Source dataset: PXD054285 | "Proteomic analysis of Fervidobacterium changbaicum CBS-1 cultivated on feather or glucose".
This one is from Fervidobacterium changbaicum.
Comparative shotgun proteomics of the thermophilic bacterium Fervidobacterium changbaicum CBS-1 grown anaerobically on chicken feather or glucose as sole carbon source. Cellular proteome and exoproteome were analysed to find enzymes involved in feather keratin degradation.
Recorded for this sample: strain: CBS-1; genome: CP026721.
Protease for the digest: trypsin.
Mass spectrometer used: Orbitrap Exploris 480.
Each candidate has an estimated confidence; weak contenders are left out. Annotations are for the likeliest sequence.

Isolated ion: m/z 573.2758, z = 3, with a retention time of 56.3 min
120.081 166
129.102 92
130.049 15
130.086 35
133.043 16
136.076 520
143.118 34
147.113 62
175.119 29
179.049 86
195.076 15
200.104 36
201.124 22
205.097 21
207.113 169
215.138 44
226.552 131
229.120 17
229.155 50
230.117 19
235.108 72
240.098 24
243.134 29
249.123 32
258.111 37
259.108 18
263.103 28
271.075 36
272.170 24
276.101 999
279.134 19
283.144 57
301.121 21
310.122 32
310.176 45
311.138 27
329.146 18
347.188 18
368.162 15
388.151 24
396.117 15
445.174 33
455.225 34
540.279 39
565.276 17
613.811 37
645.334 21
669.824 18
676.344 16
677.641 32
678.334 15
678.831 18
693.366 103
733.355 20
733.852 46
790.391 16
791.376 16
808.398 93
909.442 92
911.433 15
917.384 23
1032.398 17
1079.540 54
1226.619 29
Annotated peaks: 120.081 = imm. F, 129.102 = y1-18, 130.086 = y1-17, 136.076 = imm. Y, 147.113 = y1, 200.104 = AQ internal, 205.097 = FG internal, 207.113 = a2, 215.138 = LT internal, 235.108 = b2, 311.138 = AQE-18 internal, 329.146 = AQE internal, 347.188 = y5^2, 455.225 = y7^2, 540.279 = y9^2, 613.811 = y10^2, 669.824 = y11-17^2, 676.344 = y5-17, 678.334 = y11^2, 678.831 = y11^2 iso1, 693.366 = y5, 733.355 = y12-18^2, 733.852 = y12-17^2, 790.391 = y6-18, 791.376 = b7-18, 808.398 = y6, 909.442 = y7, 1079.540 = y9, 1226.619 = y10
First choice: YAQEFGLTN(deam)NRFEK (0.99)
Elemental formula: C77H112N20O25
Monoisotopic mass: 1716.8107 Da
Error: -3.0 ppm
Intensity explained: 48%
Backbone bonds with an ion: 8 of 13
Protein match: 4Fe-4S dicluster domain-containing protein (CBS1_01710, A0ABX5QQC3)
Precursor neutral mass: 1716.806 Da
Order not fixed by the main ion series: Y1-A2, G6-L7, N10-E13